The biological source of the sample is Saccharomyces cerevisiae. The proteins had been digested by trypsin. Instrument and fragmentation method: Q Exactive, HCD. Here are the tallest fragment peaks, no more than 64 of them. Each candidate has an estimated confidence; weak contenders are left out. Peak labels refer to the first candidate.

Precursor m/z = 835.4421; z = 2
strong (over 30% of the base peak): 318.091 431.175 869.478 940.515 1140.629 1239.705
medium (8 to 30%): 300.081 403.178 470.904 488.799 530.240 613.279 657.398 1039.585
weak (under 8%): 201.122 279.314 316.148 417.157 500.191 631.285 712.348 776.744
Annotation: 657.398: y5; 869.478: y7; 940.515: y8; 1039.585: y9; 1140.629: y10; 1239.705: y11; 318.091: b3; 431.175: b4; 530.240: b5; 631.285: b6; 300.081: b3-H2O; 613.279: b6-H2O; 712.348: b7-H2O; 403.178: a4; 201.122: VT internal; 316.148: SDI internal
Match: DSDIVTVAPDQLLQR (very strong, 99%)
Modifications: none
Elemental formula: C71H120N20O26
Calculated mass: 1668.8683 Da
Precursor mass error: +0.8 ppm
Intensity explained: 92%
Species: Saccharomyces cerevisiae
Observed mass: 1668.870 Da